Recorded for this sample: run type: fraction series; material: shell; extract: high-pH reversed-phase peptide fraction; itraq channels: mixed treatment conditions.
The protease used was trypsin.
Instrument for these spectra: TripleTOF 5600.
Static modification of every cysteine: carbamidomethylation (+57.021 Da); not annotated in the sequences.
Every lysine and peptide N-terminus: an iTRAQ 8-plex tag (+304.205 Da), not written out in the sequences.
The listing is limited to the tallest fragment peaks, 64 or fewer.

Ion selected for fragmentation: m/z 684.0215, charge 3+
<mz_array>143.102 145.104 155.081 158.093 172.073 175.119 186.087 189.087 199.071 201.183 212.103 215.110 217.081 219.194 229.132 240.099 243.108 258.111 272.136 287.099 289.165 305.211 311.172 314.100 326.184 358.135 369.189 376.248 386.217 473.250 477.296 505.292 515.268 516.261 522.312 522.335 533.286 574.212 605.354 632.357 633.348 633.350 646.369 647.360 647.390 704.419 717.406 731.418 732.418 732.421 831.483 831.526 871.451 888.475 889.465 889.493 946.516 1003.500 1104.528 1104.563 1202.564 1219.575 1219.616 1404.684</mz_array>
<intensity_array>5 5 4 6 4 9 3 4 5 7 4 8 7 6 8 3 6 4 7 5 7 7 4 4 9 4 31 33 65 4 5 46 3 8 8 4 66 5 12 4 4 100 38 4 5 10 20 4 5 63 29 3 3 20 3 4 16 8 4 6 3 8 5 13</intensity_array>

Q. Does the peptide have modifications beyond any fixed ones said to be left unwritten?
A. No reportable modification.

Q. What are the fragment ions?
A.
175.119: y1
289.165: y3
386.217: y4
533.286: y5
646.369: y6
717.406: y7
888.475: y9
1003.500: y10
1104.528: y11
1219.575: y12
376.248: b1
505.292: b2
633.350: b3
732.418: b4
831.483: b5
946.516: b6
1219.616: b9
1404.684: b11
158.093: y1-NH3
215.110: y2-NH3
272.136: y3-NH3
369.189: y4-NH3
516.261: y5-NH3
871.451: y9-NH3
1202.564: b9-NH3
477.296: a2
605.354: a3
155.081: internal PG
172.073: internal GN
186.087: internal NA
189.087: internal DT-CO
199.071: internal DT-H2O
212.103: internal PGG
217.081: internal DT
240.099: internal EQ-H2O
243.108: internal GNA
258.111: internal EQ
287.099: internal DGN
358.135: internal DGNA
305.211: whole tag

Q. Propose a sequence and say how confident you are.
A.
* AEQVVDTDGNAIFPGGR: 99%

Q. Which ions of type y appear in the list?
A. y1, y3, y4, y5, y6, y7, y9, y10, y11 and y12.

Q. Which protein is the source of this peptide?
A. Uncharacterized protein (Ahy_A05g023774, A0A445D4G8), residues 22 to 38.

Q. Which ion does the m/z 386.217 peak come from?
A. Ion y4 is the peak at m/z 386.217: the last 4 residues (PGGR), charge 1+.

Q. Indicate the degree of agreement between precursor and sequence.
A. Compared with the calculated m/z (684.0217), the error amounts to -0.3 ppm.